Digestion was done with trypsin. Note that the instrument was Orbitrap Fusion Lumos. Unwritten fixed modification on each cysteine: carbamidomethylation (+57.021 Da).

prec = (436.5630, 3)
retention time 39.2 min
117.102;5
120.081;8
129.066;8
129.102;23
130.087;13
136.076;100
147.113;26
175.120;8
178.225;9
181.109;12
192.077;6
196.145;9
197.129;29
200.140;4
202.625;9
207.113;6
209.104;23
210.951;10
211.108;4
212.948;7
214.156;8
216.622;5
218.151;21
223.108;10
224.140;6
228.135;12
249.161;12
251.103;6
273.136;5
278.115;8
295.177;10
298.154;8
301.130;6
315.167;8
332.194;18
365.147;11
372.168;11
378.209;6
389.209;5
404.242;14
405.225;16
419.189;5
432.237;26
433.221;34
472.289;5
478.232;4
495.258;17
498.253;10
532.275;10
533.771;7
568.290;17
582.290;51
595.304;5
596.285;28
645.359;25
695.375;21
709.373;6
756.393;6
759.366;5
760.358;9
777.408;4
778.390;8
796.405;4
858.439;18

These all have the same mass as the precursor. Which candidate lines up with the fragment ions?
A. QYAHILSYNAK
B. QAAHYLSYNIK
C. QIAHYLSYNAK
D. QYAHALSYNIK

(C)
The number of matched b and y ions is 6 for A, 1 for B, 9 for C and 1 for D.

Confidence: 0.99
Peak identities: y1-H2O 129.102, y1-NH3 130.087, immonium Y 136.076, y1 147.113, AH-CO internal 181.109, y2-H2O 200.140, AH internal 209.104, a2 214.156, b4-H2O^2 216.622, y2 218.151, SY-CO internal 223.108, b2-H2O 224.140, SY internal 251.103, HY-CO internal 273.136, YN internal 278.115, b3-H2O 295.177, b5-H2O^2 298.154, HY internal 301.130, y3-NH3 315.167, y3 332.194, SYN internal 365.147, AHY internal 372.168, b4-H2O 432.237, b4-NH3 433.221, y4-NH3 478.232, y4 495.258, y8^2 498.253, y9^2 533.771, y5 582.290, b5-H2O 595.304, b5-NH3 596.285, y6 695.375, b6-NH3 709.373, b7-NH3 796.405, y7 858.439